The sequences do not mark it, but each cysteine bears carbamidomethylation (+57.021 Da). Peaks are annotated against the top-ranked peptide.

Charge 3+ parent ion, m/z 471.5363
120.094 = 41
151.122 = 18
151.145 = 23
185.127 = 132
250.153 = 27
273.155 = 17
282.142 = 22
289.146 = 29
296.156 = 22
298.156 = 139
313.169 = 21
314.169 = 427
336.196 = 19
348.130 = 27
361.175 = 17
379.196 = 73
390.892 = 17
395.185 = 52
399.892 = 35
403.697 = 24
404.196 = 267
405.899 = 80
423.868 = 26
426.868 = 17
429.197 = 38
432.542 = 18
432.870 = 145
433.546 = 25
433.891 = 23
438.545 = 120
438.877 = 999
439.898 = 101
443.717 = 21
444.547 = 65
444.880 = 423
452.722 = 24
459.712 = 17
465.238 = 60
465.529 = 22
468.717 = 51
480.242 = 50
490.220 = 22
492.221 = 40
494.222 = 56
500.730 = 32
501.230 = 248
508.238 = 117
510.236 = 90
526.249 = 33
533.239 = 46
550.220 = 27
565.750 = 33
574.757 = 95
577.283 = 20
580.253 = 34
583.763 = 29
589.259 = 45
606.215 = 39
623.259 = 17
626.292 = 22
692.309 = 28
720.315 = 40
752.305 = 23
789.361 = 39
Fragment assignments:
185.13  y1
314.17  y2
429.20  y3
298.16  y4²⁺
404.20  y6²⁺
468.72  y7²⁺
533.24  y8²⁺
348.13  b2
606.22  b4
550.22  b8²⁺
296.16  y2-H2O
459.71  y7-H2O²⁺
574.76  y9-H3PO4²⁺
250.15  b2-H3PO4
379.20  b3-H3PO4
508.24  b4-H3PO4
720.32  b6-H3PO4
443.72  b7-H3PO4²⁺
501.23  b8-H3PO4²⁺
565.75  b9-H3PO4²⁺
438.88  precursor-H3PO4³⁺
465.53  precursor-H2O³⁺
282.14  int(DR[Label:13C(6)15N(4)])
494.22  int(PDR[Label:13C(6)15N(4)]D)
623.26  int(PDR[Label:13C(6)15N(4)]DE)
Top candidate: R[Label:13C(6)15N(4)]T[Phospho]EEPDR[Label:13C(6)15N(4)]DER[Label:13C(6)15N(4)]
Estimated probability: 99%
Molecular formula: C32[13C]18H84N7[15N]12O25P
Theoretical neutral mass: 1411.5871 Da
Precursor mass error: -0.1 ppm
Bond coverage: 7 of 9
Protein: Luc7-like protein 3 (LUC7L3, O95232)
Residues the ladder does not order: R1-T2, P5-D6

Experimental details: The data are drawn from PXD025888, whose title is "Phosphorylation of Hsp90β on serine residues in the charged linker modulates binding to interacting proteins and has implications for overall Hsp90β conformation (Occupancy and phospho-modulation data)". The sample is from Homo sapiens. Acquired on Orbitrap Fusion.